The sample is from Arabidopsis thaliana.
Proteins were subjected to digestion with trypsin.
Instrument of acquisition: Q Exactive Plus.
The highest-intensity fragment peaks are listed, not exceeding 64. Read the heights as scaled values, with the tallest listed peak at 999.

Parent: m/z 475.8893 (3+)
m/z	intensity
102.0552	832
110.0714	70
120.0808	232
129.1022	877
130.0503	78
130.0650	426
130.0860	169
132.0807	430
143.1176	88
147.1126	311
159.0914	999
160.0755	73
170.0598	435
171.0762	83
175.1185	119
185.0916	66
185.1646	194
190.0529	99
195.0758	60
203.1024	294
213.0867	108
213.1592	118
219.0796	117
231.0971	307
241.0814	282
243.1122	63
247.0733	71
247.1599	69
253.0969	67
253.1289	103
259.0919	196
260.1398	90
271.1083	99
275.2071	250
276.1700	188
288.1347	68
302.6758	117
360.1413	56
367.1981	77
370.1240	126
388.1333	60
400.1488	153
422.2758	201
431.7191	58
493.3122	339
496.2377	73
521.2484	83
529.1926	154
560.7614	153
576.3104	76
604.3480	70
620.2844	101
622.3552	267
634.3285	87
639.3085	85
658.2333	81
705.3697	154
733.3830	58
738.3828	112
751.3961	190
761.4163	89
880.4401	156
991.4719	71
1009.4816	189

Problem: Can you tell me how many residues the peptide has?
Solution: Number of residues: 11.

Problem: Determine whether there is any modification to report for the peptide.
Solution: No, none to report.

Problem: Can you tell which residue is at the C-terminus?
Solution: K, lysine.

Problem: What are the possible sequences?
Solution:
  WTEEEEEAFKK - 99%

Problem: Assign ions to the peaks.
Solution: 102.0552 (E immonium); 120.0808 (F immonium); 129.1022 (y1-H2O+); 130.0860 (y1-NH3+); 147.1126 (y1+); 159.0914 (W immonium); 247.1599 (y4++); 260.1398 (a2+); 275.2071 (y2+); 288.1347 (b2+); 302.6758 (y5-H2O++); 360.1413 (TEE internal); 367.1981 (y6-H2O++); 370.1240 (EEE-H2O internal); 388.1333 (EEE internal); 422.2758 (y3+); 431.7191 (y7-H2O++); 493.3122 (y4+); 496.2377 (y8-H2O++); 560.7614 (y9-H2O++); 604.3480 (y5-H2O+); 620.2844 (y10++); 622.3552 (y5+); 733.3830 (y6-H2O+); 751.3961 (y6+); 880.4401 (y7+); 991.4719 (y8-H2O+); 1009.4816 (y8+)

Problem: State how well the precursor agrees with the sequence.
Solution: The theoretical value, m/z 475.8893, yields a relative error of +0.1 ppm.

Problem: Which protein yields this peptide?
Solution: Methylcrotonoyl-CoA carboxylase beta chain, mitochondrial (MCCB, Q9LDD8), residues 521 to 531; the same sequence is also encoded elsewhere (other genes: 2).

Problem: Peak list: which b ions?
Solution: b2.

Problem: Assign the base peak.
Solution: m/z 159.0914 = W immonium; the immonium ion of tryptophan.